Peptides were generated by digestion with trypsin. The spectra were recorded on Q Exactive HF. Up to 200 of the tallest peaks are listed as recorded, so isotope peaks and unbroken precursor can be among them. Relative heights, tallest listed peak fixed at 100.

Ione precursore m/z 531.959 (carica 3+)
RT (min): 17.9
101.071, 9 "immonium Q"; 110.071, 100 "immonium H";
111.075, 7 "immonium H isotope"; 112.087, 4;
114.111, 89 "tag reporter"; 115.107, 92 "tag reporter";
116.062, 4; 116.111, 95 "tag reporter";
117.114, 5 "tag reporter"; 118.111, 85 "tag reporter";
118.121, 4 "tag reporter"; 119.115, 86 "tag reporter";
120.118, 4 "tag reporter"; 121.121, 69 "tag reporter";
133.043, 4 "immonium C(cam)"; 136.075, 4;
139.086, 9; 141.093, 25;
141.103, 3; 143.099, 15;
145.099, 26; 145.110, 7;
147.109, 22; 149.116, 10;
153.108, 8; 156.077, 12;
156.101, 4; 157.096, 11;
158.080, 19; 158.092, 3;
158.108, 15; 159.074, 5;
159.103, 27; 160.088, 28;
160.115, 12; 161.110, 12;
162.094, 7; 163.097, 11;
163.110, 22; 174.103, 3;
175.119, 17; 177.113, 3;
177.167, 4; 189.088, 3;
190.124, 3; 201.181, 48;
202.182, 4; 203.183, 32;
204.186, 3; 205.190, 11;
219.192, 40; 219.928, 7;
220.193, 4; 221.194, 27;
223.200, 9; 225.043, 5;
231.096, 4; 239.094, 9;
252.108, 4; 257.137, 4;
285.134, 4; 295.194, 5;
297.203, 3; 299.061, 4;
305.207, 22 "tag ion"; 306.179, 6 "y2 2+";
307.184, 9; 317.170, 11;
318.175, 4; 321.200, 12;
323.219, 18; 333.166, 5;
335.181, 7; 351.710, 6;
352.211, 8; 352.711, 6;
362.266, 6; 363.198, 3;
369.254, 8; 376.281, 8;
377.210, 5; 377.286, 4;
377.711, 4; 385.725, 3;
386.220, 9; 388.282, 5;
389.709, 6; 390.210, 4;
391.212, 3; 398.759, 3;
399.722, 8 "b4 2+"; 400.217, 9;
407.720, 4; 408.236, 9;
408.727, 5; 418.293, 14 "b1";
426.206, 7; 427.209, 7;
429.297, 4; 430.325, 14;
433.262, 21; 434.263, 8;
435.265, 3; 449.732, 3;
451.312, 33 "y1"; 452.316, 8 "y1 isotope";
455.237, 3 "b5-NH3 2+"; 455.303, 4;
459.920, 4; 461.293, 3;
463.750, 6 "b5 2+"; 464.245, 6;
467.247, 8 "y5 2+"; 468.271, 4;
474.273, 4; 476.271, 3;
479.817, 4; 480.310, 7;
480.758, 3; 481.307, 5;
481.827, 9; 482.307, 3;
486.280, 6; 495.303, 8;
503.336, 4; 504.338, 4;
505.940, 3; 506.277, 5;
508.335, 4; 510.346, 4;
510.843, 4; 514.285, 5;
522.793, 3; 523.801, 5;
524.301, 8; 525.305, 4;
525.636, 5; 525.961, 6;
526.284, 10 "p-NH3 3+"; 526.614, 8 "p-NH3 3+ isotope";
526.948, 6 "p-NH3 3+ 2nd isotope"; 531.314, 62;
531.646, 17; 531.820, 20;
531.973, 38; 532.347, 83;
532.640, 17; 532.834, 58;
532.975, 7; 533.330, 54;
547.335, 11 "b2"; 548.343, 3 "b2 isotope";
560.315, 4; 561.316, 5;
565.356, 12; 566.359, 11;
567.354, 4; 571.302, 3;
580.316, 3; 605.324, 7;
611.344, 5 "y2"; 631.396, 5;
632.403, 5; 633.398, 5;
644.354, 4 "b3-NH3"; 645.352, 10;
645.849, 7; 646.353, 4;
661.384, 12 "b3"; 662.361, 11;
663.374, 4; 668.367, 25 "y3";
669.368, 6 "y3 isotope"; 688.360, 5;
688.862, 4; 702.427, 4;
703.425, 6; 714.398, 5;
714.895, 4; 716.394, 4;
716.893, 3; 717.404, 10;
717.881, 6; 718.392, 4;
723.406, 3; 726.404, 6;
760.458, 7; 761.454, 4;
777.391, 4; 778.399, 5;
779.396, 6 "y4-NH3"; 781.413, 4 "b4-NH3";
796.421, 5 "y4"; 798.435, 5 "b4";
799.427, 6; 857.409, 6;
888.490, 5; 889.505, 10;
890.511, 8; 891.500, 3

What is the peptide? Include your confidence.
(itraq8)-IENHQGC(cam)K(itraq8)
Match confidence: 0.99

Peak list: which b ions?
b1, b2, b3, b4 and b5.

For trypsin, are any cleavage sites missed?
Zero missed sites.

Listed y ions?
y1, y2, y3, y4 and y5.

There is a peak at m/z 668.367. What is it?
The ion observed at m/z 668.367 is y3. It represents the last 3 residues (GCK), charge 1+.